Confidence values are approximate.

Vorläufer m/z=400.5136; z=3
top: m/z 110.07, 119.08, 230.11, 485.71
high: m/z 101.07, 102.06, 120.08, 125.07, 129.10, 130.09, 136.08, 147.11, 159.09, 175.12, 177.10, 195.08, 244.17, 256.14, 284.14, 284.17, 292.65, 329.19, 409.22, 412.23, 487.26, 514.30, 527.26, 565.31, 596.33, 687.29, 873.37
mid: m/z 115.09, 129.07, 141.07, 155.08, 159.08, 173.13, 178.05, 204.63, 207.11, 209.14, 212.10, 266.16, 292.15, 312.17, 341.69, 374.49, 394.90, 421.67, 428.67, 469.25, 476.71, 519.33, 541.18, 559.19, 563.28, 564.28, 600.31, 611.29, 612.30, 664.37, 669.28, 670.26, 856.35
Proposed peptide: TQPWC[Carbamidomethyl]DGAHK
P(correct): 0.99
Calculated monoisotopic mass: 1198.5189 Da
Bonds covered: 7 of 9
Organism: Toxoplasma gondii
Stretches of unproven order: T1-Q2, G7-A8
Interpreted peaks:
* 101.07 = imm Q
* 110.07 = imm H
* 129.10 = y1-H2O
* 130.09 = y1-NH3
* 147.11 = y1
* 159.09 = imm W
* 212.10 = b2-H2O
* 230.11 = b2
* 266.16 = y2-H2O
* 284.17 = y2
* 412.23 = y4
* 428.67 = y7-NH3^2+
* 476.71 = y8-H2O^2+
* 485.71 = y8^2+
* 527.26 = y5
* 559.19 = int. PWC[Carbamidomethyl]D
* 669.28 = y6-H2O
* 670.26 = y6-NH3
* 687.29 = y6
* 873.37 = y7

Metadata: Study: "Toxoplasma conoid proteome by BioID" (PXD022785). organism=Toxoplasma gondii RH. Recorded for this sample: strain: RH Δku80 TATi; material: tachyzoites; treatment: biotin; dose: 150 µM; time: 24 h; medium: ED1 medium in human foreskin fibroblasts; extract: streptavidin pulldown. Digested with trypsin. The data come from Q Exactive.